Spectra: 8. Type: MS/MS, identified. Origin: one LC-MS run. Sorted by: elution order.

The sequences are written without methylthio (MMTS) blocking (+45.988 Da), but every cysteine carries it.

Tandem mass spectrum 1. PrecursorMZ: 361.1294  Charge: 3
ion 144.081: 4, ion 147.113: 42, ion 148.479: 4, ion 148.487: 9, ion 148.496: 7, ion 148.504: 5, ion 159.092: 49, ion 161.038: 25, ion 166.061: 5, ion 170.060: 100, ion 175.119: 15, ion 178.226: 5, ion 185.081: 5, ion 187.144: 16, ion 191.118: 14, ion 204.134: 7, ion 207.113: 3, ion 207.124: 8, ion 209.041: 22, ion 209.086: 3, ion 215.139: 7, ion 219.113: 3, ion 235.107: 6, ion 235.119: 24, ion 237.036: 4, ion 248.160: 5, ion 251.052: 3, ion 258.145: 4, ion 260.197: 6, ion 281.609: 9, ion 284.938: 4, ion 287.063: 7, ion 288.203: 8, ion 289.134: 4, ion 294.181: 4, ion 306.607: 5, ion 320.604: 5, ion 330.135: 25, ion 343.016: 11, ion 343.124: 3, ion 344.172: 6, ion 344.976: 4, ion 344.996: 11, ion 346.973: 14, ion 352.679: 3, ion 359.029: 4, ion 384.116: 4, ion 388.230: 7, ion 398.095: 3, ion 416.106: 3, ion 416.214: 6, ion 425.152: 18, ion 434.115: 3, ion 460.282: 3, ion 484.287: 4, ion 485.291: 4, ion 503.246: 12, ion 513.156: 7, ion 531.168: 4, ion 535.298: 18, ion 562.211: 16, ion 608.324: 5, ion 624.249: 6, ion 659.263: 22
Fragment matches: y1 +K at 147.113, y3 +CE at 425.152, y4 +H at 562.211, y4^2+ at 281.609, y5 +P at 659.263, y5^2+ at 330.135, y2-18 at 258.145, int. CPH at 384.116, int. HCE-18 at 398.095, int. HCE at 416.106, int. PHCE at 513.156, Imm-W at 159.092
Suggested sequence: WSCPHCEK
ID confidence: high, 95%
Other possibilities: n/a

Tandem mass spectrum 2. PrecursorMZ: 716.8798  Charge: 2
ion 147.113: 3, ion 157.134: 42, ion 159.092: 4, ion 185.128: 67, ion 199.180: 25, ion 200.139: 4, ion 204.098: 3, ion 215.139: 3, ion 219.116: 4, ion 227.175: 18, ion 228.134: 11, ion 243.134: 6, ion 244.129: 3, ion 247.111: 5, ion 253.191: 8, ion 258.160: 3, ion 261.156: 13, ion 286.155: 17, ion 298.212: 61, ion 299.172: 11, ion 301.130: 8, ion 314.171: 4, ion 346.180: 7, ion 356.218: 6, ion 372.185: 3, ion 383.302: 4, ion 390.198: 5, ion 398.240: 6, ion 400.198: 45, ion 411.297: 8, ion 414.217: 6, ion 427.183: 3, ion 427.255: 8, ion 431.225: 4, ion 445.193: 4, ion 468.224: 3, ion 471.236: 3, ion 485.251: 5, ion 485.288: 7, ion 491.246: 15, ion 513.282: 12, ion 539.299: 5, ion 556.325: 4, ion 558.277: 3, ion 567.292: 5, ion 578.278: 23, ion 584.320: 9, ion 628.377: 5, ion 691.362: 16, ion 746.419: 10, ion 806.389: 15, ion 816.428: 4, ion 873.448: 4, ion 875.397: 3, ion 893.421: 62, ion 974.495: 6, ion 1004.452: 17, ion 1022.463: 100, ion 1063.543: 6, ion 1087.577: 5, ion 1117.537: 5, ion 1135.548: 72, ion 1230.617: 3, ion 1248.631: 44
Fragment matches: y1 +K at 147.113, y2 +N at 261.156, y3 +E at 390.198, y4 +T at 491.246, y5 +S at 578.278, y6 +L at 691.362, y7 +D at 806.389, y8 +S at 893.421, y9 +E at 1022.463, y10 +L at 1135.548, y11 +L at 1248.631, b2 +AI at 185.128, b3 +L at 298.212, b4 +L at 411.297, y2-17 at 244.129, y3-18 at 372.185, y9-18 at 1004.452, y10-18 at 1117.537, y11-18 at 1230.617, a2 at 157.134, a4 at 383.302, int. IL-28 at 199.180, int. LE-28 at 215.139, int. IL at 227.175, int. LE at 243.134, int. LLE at 356.218, int. LESD at 445.193
Suggested sequence: AILLESDLSTENK
ID confidence: very high, 99%
Other possibilities: n/a

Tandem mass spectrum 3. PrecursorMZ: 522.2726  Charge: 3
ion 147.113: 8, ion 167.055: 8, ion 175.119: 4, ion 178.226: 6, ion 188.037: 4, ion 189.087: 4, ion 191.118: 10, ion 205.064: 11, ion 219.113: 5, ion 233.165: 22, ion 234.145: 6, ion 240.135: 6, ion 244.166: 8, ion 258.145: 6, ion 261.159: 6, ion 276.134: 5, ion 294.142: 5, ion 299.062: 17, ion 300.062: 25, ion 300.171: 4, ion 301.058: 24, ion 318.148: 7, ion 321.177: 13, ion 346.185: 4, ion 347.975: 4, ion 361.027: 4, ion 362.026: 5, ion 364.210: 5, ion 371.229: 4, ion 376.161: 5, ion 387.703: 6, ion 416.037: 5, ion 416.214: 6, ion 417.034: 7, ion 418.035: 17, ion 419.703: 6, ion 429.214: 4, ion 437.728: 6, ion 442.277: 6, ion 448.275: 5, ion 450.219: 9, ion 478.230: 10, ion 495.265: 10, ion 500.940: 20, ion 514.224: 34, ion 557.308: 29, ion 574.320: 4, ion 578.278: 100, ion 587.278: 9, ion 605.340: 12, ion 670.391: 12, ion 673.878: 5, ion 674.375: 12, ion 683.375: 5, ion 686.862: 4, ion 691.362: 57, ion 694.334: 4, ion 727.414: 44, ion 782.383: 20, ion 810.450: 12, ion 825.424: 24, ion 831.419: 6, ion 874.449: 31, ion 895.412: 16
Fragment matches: y1 +K at 147.113, y2 +S at 234.145, y3 +S at 321.177, y4 +E at 450.219, y6 +GA at 578.278, y7 +L at 691.362, y7^2+ at 346.185, y8^2+ +M[+15.9949] at 419.703, y9 +G at 895.412, b2 +KE at 258.145, b4 +WL at 557.308, b5 +L at 670.391, b6 +G at 727.414, b6^2+ at 364.210, b7 +M[+15.9949] at 874.449, b7^2+ at 437.728, y8-64^2+ at 387.703, y9-64 at 831.419, b2-18 at 240.135, b7-64 at 810.450, b7-17^2+ at 429.214, p-64^3+ at 500.940, int. GM[+15.9949] at 205.064, int. WL at 300.171, int. LGM[+15.9949] at 318.148
Suggested sequence: KEWLLGM[+15.9949]LGAESSK
ID confidence: very high, 99%
Other possibilities: n/a

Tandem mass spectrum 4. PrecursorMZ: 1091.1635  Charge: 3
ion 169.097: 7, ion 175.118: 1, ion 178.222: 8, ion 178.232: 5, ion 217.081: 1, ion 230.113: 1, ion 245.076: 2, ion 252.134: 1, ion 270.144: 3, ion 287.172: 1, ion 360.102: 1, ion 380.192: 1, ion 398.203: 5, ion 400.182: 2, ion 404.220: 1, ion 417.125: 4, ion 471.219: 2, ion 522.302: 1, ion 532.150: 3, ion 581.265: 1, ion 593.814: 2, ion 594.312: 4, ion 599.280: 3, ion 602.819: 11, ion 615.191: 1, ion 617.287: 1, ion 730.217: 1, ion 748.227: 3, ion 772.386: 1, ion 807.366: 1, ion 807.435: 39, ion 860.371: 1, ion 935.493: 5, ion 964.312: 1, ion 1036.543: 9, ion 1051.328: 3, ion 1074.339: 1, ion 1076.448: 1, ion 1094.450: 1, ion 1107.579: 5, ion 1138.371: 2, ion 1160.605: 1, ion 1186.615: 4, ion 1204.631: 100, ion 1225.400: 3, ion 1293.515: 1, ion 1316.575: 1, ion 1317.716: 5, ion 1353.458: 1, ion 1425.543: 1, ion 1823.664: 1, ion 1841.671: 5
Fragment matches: y1 +R at 175.118, y4 +YAL at 522.302, y7 +PST at 807.435, y7^2+ at 404.220, y8 +Q at 935.493, y9 +T at 1036.543, y10 +A at 1107.579, y11 +P at 1204.631, y11^2+ at 602.819, y12 +I at 1317.716, b7 at 617.287, b12 at 1094.450, b15 +SED at 1425.543, b19 at 1841.671, y11-18 at 1186.615, y11-18^2+ at 593.814, y11-17^2+ at 594.312, b5-18 at 400.182, b6-18 at 471.219, b7-18 at 599.280, b10-18 at 860.371, b12-18 at 1076.448, b14-17 at 1293.515, b19-18 at 1823.664, int. PA at 169.097, int. SE at 217.081, int. TQ at 230.113, int. ED at 245.076, int. PAT-18 at 252.134, int. PAT at 270.144, int. DED at 360.102, int. PATQ at 398.203, int. EDGD at 417.125
Suggested sequence: ASGTTAQSSSSESEDGDEDLIPATQPSTYALR
ID confidence: high, 90%
Other possibilities: n/a

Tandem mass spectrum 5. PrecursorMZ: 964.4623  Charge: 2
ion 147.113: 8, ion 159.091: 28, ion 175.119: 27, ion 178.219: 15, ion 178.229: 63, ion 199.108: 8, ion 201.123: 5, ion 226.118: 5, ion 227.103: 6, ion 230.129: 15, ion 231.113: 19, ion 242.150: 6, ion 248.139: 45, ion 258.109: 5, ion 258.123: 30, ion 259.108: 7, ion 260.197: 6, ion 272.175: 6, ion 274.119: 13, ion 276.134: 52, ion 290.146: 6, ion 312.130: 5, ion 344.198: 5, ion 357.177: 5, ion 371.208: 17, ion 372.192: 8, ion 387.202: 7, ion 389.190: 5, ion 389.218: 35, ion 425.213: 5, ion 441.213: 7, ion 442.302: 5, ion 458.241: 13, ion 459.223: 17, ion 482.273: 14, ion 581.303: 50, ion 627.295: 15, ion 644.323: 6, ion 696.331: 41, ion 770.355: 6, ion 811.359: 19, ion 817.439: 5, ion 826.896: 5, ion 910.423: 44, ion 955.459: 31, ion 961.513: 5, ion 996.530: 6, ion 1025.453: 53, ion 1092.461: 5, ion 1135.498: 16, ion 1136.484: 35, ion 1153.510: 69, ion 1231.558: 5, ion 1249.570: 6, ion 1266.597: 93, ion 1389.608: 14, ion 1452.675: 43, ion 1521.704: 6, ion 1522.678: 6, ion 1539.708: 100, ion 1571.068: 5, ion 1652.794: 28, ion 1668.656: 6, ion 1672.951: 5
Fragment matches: y1 +R at 175.119, y2 +D at 290.146, y4 +KY at 581.303, y5 +D at 696.331, y6 +D at 811.359, y7 +V at 910.423, y8 +D at 1025.453, y9 +Q at 1153.510, y10 +L at 1266.597, y11 +W at 1452.675, y12 +S at 1539.708, y12^2+ at 770.355, y13 +I at 1652.794, y13^2+ at 826.896, b2 +QF at 276.134, b3 +I at 389.218, y9-18 at 1135.498, y9-17 at 1136.484, y10-17 at 1249.570, y12-18 at 1521.704, y12-17 at 1522.678, b2-18 at 258.123, b2-17 at 259.108, b3-18 at 371.208, b3-17 at 372.192, b4-18 at 458.241, b4-17 at 459.223, b5-18 at 644.323, a2 at 248.139, p-18^2+ at 955.459, int. IS at 201.123, int. LQ at 242.150, int. SW at 274.119, int. LQD at 357.177, int. ISW at 387.202, Imm-W at 159.091
Suggested sequence: QFISWLQDVDDKYDR
ID confidence: very high, 99%
Other possibilities: n/a

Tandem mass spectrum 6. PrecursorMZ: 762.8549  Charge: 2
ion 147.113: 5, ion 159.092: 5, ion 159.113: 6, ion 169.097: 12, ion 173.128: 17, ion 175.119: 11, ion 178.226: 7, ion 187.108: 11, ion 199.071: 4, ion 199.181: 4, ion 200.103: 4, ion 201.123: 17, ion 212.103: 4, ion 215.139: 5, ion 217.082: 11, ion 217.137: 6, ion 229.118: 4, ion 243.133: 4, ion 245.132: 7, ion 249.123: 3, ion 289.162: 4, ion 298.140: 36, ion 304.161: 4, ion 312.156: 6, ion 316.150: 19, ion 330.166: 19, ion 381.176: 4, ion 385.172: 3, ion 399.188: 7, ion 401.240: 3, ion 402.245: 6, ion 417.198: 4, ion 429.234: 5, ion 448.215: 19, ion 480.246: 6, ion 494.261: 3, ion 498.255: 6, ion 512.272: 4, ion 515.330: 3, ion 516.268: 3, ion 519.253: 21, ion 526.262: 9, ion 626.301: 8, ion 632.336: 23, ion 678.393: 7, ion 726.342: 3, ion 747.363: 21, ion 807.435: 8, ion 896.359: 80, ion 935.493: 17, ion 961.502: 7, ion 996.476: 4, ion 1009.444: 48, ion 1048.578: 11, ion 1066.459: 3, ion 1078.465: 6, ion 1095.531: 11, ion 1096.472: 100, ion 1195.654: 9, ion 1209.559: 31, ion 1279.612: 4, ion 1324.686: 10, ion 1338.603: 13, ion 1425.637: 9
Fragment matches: y1 +R at 175.119, y2 +E at 304.161, y4 +GS at 448.215, y5 +A at 519.253, y6 +L at 632.336, y7 +D at 747.363, y8 +C at 896.359, y9 +L at 1009.444, y10 +S at 1096.472, y11 +L at 1209.559, y12 +E at 1338.603, y13 +S at 1425.637, b2 +VS at 187.108, b3 +E at 316.150, b4 +L at 429.234, b5 +S at 516.268, y10-18 at 1078.465, b2-18 at 169.097, b3-18 at 298.140, b5-18 at 498.255, a2 at 159.113, a4 at 401.240, int. LS-28 at 173.128, int. SE-18 at 199.071, int. LS at 201.123, int. EL-28 at 215.139, int. SE at 217.082, int. DL at 229.118, int. EL at 243.133, int. SEL-18 at 312.156, int. SEL at 330.166, int. SELS at 417.198
Suggested sequence: VSELSLCDLAGSER
ID confidence: very high, 99%
Other possibilities: n/a

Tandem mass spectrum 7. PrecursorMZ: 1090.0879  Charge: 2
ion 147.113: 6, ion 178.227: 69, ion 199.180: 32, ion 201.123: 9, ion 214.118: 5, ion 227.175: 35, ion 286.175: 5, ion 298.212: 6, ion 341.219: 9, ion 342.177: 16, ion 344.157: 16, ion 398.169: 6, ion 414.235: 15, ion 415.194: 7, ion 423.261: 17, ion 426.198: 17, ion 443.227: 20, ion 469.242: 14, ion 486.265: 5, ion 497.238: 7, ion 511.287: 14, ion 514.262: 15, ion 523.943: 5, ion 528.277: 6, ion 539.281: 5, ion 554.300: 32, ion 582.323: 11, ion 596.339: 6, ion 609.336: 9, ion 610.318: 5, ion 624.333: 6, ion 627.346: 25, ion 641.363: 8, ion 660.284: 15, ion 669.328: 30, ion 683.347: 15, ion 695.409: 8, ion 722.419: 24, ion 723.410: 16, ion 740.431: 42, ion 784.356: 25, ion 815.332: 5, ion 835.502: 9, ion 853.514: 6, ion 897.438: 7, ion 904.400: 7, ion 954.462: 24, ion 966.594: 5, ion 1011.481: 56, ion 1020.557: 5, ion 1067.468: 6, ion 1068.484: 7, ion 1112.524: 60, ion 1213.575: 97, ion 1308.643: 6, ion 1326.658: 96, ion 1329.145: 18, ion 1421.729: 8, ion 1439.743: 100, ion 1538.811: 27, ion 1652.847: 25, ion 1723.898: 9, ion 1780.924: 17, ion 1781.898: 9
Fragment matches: y1 +K at 147.113, y3 +YL at 423.261, y4 +M at 554.300, y5 +D at 669.328, y6 +D at 784.356, y7 +I at 897.438, y8 +G at 954.462, y9 +G at 1011.481, y10 +T at 1112.524, y11 +T at 1213.575, y12 +L at 1326.658, y13 +I at 1439.743, y14 +V at 1538.811, y15 +N at 1652.847, y16 +A at 1723.898, y17 +G at 1780.924, b2 +IL at 227.175, b3 +A at 298.212, b7 at 641.363, b8 +V at 740.431, b9 +I at 853.514, b10 +L at 966.594, y12-18 at 1308.643, y13-18 at 1421.729, b7-17 at 624.333, b8-18 at 722.419, b8-17 at 723.410, b9-18 at 835.502, a2 at 199.180, int. NV at 214.118, int. LAT at 286.175, int. GANV at 342.177, int. TGAN at 344.157
Suggested sequence: ILATGANVILTTGGIDDMYLK
ID confidence: very high, 99%
Other possibilities: n/a

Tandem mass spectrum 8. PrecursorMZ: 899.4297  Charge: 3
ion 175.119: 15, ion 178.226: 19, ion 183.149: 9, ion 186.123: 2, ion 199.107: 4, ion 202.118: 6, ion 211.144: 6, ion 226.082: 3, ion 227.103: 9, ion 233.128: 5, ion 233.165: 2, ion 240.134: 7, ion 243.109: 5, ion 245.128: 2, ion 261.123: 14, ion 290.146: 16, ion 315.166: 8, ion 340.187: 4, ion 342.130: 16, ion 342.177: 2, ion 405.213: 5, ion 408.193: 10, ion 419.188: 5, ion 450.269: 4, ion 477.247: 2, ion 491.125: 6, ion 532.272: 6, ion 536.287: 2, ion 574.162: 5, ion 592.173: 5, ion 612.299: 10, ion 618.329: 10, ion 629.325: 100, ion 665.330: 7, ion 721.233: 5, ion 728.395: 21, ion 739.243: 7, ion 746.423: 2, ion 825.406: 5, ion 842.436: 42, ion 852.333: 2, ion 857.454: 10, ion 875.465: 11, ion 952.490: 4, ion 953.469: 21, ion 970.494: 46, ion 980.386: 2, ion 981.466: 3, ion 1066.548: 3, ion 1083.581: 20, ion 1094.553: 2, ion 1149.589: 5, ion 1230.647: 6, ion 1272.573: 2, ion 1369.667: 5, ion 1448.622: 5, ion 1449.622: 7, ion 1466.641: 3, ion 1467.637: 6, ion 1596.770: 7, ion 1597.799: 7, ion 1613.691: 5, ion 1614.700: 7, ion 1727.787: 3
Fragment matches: y1 +R at 175.119, y2 +D at 290.146, y3 +E at 419.188, y4 +L at 532.272, y5 +P at 629.325, y5^2+ at 315.166, y6 +V at 728.395, y7 +N at 842.436, y8 +Q at 970.494, y9 +I at 1083.581, y10 +F at 1230.647, b5 at 665.330, b7 +PI at 875.465, b12 at 1466.641, b13 +F at 1613.691, y5-17 at 612.299, y7-17 at 825.406, y8-18 at 952.490, y8-17 at 953.469, y9-17 at 1066.548, b2-18 at 240.134, b7-18 at 857.454, b12-18 at 1448.622, int. PI-28 at 183.149, int. PE-28 at 199.107, int. PI at 211.144, int. PE at 227.103, int. PY-28 at 233.128, int. QN at 243.109, int. FP at 245.128, int. PY at 261.123, int. IPE at 340.187, int. PED at 342.130, int. QNV at 342.177, int. PYF at 408.193, int. PEDC at 491.125, int. KPYF at 536.287, int. PEDCT at 592.173, int. PYFPI at 618.329, int. PEDCTF at 739.243, b12-18 13C at 1449.622, b13 13C at 1614.700
Suggested sequence: EKPYFPIPEDCTFIQNVPLEDR
ID confidence: very high, 99%
Other possibilities: n/a

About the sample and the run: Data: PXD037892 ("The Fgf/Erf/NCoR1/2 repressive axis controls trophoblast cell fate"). The origin of the sample is Mus musculus. The study asks how Fgf/Erk signalling inhibition in mouse trophoblast stem cells turns the repressor Erf into a partner of the NCoR1/2 co-repressor complex to drive differentiation. Flag-tagged Erf or Tbl1x was pulled down from nuclear extracts of PD0325901-treated cells and interactors were identified by mass spectrometry. These two runs are Tbl1x-3xFlag pull-downs after PD treatment. The sample: strain: TSGFP trophoblast stem cell line; material: trophoblast stem cells; genotype: Tbl1x-3xFlag overexpression; treatment: PD0325901; dose: 3 µM; extract: anti-FLAG co-immunoprecipitation of nuclear extract, on-bead digest; method: Orbitrap Fusion Lumos. The protease used was trypsin. The peptide ions were fragmented by HCD.